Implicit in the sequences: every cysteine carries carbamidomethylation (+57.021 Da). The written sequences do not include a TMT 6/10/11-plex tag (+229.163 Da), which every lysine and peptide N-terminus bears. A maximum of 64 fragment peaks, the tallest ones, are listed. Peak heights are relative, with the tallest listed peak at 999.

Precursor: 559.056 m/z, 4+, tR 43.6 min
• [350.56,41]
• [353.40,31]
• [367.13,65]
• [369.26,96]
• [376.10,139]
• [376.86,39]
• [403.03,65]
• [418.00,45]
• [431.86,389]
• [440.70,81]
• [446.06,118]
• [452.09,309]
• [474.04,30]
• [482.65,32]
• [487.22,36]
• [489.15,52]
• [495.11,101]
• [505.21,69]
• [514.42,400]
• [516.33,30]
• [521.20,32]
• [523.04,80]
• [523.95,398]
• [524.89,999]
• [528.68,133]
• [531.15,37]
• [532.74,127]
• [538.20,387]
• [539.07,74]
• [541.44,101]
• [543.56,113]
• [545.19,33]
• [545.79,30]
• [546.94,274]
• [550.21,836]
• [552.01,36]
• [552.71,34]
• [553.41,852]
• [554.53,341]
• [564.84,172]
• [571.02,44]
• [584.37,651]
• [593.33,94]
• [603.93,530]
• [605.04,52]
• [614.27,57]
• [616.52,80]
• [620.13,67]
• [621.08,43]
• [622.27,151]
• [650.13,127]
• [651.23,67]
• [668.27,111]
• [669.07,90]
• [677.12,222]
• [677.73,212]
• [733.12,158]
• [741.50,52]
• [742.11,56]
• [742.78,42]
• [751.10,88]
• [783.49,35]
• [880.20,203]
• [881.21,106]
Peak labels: 369.26 [y3 +PPR], 524.89 [y7++], 553.41 [y8++ +G], 603.93 [y9++ +T], 677.73 [y10++ +F], 452.09 [y10+++], 742.11 [y11++ +E], 495.11 [y11+++], 487.22 [b3 +EAG], 564.84 [b8++], 593.33 [b9++ +G], 584.37 [b9-H2O++]
ID: EAGYTEFTGPPQKPPR, 0.99
Elemental formula: C96[13C]8H159N23[15N]2O29; Monoisotopic mass: 2232.1945 Da; Intensity explained: 39%; Bonds covered: 7 of 15; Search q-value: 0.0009; Protein: Protein-tyrosine kinase 2-beta (Ptk2b, Q9QVP9); Organism: Mus musculus; Neutral mass: 2232.195 Da; Stretches of unproven order: E1-G3, Y4-T5, P10-K13, P14-R16

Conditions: Sample organism: Mus musculus. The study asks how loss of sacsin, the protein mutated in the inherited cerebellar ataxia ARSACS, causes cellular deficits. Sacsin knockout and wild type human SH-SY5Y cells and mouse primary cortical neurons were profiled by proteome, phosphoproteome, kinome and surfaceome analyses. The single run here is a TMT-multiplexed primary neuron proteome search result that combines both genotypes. Enzymatic digestion was performed using trypsin. MS/MS fragmentation: CID. Fragment m/z values are accurate only to about 0.5.